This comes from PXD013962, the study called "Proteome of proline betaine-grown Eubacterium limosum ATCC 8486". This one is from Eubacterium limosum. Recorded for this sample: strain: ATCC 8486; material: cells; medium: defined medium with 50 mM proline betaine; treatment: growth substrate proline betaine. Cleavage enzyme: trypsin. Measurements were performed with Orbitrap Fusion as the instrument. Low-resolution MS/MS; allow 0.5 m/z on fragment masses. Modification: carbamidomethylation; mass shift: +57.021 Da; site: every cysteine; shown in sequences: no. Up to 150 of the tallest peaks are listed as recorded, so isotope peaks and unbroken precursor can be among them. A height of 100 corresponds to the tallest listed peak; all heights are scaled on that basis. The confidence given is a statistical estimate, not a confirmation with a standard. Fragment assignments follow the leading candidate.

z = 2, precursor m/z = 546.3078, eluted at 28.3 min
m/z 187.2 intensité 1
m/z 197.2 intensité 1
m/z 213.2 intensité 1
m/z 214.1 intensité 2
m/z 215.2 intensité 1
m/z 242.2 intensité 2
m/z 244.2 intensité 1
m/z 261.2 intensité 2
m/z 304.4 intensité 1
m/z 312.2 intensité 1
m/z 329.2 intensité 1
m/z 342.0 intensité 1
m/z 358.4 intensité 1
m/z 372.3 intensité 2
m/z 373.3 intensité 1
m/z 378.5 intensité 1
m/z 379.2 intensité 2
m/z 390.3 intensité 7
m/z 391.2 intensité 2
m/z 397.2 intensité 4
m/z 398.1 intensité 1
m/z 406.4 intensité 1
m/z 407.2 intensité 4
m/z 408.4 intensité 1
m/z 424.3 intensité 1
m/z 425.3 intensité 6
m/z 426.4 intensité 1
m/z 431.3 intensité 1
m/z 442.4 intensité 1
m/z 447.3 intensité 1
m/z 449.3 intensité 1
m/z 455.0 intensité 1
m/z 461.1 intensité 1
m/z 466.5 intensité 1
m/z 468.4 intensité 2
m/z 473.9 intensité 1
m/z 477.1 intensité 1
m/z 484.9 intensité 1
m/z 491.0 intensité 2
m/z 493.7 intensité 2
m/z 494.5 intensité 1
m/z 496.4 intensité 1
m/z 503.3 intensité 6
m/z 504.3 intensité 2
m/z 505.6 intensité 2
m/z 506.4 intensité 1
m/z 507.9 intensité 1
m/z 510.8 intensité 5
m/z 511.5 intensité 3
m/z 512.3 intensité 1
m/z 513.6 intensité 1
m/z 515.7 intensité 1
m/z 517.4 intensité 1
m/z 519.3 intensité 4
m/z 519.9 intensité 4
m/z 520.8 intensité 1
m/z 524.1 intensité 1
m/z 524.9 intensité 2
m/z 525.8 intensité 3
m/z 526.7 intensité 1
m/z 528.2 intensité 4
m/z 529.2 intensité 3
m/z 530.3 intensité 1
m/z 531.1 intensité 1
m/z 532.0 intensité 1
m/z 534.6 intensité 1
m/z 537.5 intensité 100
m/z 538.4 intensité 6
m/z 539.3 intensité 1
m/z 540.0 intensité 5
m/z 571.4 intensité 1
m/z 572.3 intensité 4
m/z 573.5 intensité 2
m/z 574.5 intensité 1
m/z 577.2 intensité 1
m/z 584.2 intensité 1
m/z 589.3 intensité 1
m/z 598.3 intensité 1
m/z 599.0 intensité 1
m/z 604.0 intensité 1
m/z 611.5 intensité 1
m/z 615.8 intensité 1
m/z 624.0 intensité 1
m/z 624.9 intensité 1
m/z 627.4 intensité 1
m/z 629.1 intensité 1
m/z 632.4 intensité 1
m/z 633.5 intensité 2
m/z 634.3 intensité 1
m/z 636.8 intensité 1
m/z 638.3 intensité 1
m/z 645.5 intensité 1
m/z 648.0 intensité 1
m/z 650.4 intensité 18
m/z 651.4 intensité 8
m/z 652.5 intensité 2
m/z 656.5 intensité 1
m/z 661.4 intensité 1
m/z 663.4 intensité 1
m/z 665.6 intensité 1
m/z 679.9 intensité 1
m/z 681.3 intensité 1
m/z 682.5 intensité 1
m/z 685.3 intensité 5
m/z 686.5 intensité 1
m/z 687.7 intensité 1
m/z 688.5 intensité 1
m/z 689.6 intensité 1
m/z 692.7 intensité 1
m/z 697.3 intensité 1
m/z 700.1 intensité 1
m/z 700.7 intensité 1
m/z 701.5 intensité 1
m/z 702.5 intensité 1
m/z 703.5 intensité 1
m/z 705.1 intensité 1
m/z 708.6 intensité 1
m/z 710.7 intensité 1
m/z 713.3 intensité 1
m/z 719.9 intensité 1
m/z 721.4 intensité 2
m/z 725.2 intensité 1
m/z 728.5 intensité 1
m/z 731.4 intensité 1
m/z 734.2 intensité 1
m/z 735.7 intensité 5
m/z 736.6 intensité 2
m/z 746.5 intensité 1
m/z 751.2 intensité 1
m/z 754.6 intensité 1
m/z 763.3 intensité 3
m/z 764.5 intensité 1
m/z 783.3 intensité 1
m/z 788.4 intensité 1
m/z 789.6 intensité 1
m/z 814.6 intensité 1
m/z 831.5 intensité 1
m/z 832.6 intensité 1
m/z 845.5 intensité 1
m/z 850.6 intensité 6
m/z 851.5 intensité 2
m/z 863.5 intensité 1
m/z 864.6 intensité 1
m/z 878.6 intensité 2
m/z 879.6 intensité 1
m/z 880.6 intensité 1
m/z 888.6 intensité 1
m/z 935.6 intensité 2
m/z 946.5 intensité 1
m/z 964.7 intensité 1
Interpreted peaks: 261.2 [y2], 390.3 [y3], 503.3 [y4], 650.4 [y5], 850.6 [y7], 425.3 [b4-NH3], 572.3 [b5-NH3], 537.5 [precursor-H2O^2+], 391.2 [y3 isotope], 426.4 [b4-NH3 isotope], 504.3 [y4 isotope], 651.4 [y5 isotope], 851.5 [y7 isotope]
Proposed sequence: QLSIFIENK
Probability: 99%
Modifications: none | Calculated monoisotopic mass: 1090.6023 Da | Precursor error: -1.1 ppm | Matched intensity: 47% | Cleavages seen: 5 of 8 | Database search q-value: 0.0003 | Order not fixed by the main ion series: Q1-L2, S3-I4, N8-K9